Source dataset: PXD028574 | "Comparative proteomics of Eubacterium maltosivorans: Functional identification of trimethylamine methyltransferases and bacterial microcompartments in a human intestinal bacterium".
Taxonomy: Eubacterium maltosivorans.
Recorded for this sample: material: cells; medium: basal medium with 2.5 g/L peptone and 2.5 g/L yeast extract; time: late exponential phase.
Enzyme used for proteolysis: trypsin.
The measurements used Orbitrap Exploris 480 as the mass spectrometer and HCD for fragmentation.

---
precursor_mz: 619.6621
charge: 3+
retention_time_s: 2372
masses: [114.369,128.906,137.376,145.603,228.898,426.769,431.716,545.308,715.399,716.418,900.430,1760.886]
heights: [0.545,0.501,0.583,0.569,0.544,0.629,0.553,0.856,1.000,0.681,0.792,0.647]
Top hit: DTGEKVQAALEGIAEAVR
P(correct): 60%
Neutral mass: 1855.964 Da
Labelled peaks: 545.31 -> y5, 715.40 -> y7, 900.43 -> b9